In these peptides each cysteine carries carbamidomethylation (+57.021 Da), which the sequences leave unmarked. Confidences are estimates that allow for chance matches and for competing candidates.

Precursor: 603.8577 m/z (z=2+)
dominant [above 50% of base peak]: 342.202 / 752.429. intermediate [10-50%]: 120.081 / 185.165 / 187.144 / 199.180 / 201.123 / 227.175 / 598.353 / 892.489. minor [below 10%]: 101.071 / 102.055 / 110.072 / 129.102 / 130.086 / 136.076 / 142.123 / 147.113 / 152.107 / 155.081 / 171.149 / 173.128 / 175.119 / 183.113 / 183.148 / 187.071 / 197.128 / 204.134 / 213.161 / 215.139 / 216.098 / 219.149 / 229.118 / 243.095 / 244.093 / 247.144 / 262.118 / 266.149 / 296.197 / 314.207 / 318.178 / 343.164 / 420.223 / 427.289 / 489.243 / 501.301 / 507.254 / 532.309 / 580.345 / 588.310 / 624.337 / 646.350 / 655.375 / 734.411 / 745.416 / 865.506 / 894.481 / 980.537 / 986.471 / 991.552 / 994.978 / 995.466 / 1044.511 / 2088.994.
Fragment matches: {"y1-H2O": 129.102, "y1-NH3": 130.086, "y1": 147.113, "int. PG": 155.081, "a2": 199.180, "int. LD-CO": 201.123, "b2": 227.175, "int. LD": 229.118, "int. PPA": 266.149, "a3": 314.207, "b3": 342.202, "int. PGPPA": 420.223, "y5": 501.301, "int. PGPPAS": 507.254, "y6-H2O": 580.345, "y6": 598.353, "y7": 655.375, "y8-H2O": 734.411, "y8": 752.429, "y9": 865.506, "y10": 980.537}
Interpretation: ILDIPGPPASVK (almost certain, 99%)
Mods: none | Chemical formula: C56H95N13O16 | Monoisotopic mass: 1205.7020 Da | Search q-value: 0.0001 | Taxon: Danio rerio | Measured neutral mass: 1205.701 Da

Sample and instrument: The sample comes from Danio rerio. Sample details: material: larval heads. Proteins were proteolysed with trypsin. Instrument: Q Exactive. Fragment m/z values are singly charged equivalents where a charge could be assigned, and as recorded otherwise.